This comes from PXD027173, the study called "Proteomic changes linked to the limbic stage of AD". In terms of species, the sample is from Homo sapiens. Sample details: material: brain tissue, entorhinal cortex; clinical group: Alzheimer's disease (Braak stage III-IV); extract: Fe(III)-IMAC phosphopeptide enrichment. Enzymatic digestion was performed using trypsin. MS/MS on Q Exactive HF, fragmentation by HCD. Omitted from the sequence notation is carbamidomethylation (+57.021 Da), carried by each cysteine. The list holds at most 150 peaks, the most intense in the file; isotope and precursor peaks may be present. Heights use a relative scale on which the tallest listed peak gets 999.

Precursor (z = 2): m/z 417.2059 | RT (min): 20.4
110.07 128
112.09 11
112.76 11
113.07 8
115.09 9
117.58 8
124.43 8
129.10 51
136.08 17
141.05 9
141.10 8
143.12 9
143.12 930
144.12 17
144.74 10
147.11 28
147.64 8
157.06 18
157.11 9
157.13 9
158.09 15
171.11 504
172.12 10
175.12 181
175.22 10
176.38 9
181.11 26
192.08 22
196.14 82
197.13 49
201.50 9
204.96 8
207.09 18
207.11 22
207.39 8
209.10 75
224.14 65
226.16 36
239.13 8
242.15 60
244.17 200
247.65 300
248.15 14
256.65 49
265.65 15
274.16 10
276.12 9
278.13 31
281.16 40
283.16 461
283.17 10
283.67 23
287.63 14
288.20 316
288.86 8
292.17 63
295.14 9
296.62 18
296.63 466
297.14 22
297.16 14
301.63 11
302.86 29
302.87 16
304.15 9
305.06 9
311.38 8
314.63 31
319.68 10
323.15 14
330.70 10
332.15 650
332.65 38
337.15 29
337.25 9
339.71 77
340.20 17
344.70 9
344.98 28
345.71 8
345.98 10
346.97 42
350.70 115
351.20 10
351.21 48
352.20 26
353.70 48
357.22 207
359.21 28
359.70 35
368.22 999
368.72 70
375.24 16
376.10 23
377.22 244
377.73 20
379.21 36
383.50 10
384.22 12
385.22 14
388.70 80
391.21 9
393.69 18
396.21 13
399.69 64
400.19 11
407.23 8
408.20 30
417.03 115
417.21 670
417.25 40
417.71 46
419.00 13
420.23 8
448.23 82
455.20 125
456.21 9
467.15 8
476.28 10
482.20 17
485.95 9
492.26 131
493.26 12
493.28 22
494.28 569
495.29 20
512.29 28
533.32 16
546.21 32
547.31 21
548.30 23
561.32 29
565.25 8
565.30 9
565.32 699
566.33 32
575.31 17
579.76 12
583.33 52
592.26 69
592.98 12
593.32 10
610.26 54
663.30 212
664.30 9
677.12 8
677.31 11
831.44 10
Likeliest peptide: GLAHS(ph)IR
How sure: 99%
Modified residues: phosphorylation on S5
Elemental formula: C32H57N12O12P
Calculated monoisotopic mass: 832.3957 Da
Precursor mass error: +1.9 ppm
Backbone bonds with an ion: 6 of 6
Protein match: Glutathione S-transferase Mu 2 (GSTM2, P28161)
Organism: Homo sapiens
Precursor neutral mass: 832.397 Da
Explained peaks:
| m/z | ion |
|---|---|
| 368.22 | prec-H3PO4++ |
| 143.12 | a2+ |
| 565.32 | y5-H3PO4+ |
| 417.21 | prec++ |
| 332.15 | y5++ |
| 494.28 | y4-H3PO4+ |
| 171.11 | b2+ |
| 296.63 | y4++ |
| 283.16 | y5-H3PO4++ |
| 288.20 | y2+ |
| 247.65 | y4-H3PO4++ |
| 663.30 | y5+ |
| 357.22 | y3-H3PO4+ |
| 175.12 | y1+ |
| 110.07 | H immonium |
| 455.20 | y3+ |
| 448.23 | b5-H3PO4+ |
| 388.70 | y6++ |
| 339.71 | y6-H3PO4++ |
| 209.10 | int(AH) |
| 368.72 | prec-H3PO4++ 13C |
| 592.26 | y4+ |
| 224.14 | b3-H2O+ |
| 242.15 | b3+ |
| 351.21 | a4+ |
| 417.71 | prec++ 13C |
| 281.16 | b6-H3PO4++ |
| 332.65 | y5++ 13C |
| 379.21 | b4+ |
| 546.21 | b5+ |
| 566.33 | y5-H3PO4+ 13C |
| 408.20 | prec-H2O++ |
| 561.32 | b6-H3PO4+ |
| 181.11 | int(AH-CO) |
| 376.10 | int(AHS(ph)) |
| 283.67 | y5-H3PO4++ 13C |
| 297.14 | y4++ 13C |
| 495.29 | y4-H3PO4+ 13C |
| 144.12 | a2+ 13C |
| 158.09 | y1-NH3+ |
| 287.63 | y4-H2O++ |
| 248.15 | y4-H3PO4++ 13C |
| 323.15 | y5-H2O++ |
| 112.09 | R-NH3 immonium |
| 172.12 | b2+ 13C |
| 305.06 | int(HS(ph)) |
| 456.21 | y3+ 13C |
| 157.11 | y1-H2O+ |
| 664.30 | y5+ 13C |